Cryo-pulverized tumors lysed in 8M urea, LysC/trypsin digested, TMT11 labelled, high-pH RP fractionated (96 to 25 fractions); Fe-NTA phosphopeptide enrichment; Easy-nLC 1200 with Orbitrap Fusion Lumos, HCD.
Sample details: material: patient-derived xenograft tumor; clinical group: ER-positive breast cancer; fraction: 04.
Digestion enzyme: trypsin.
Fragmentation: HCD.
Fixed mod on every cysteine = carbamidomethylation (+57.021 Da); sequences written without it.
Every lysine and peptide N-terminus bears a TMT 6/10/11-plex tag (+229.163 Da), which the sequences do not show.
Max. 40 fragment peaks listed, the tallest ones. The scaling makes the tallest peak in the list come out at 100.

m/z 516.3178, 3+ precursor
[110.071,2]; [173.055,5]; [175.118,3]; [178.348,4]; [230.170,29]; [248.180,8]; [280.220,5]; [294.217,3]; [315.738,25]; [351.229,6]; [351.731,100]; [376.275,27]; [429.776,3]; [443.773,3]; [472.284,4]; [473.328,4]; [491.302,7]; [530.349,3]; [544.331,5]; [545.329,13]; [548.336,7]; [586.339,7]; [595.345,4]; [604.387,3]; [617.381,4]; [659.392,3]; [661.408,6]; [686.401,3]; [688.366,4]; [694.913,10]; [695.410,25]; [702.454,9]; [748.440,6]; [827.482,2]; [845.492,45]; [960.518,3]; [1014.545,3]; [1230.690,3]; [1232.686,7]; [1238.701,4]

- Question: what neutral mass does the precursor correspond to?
  The neutral mass is 1545.932 Da, from (m/z − 1.00728) × 3.

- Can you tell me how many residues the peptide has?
  The peptide is 8 residues long.

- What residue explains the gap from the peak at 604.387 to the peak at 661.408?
  The match is glycine (G): gap 57.021, residue mass 57.021.

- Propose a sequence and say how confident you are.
  KDPSGLDK (very high)

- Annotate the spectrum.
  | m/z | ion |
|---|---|
| 230.170 | whole tag |
| 294.217 | b1^2 |
| 351.731 | b2^2 |
| 376.275 | y1 |
| 443.773 | b4^2 |
| 472.284 | b5^2 |
| 491.302 | y2 |
| 586.339 | b7^2 |
| 604.387 | y3 |
| 661.408 | y4 |
| 702.454 | b2 |
| 748.440 | y5 |
| 827.482 | y6-18 |
| 845.492 | y6 |
| 960.518 | y7 |

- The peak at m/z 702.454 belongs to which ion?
  Ion: b2. m/z: 702.454. Corresponds to the first 2 residues (KD), charge 1+.

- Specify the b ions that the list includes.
  b1, b2, b4, b5 and b7.

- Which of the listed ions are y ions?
  y1, y2, y3, y4, y5, y6 and y7.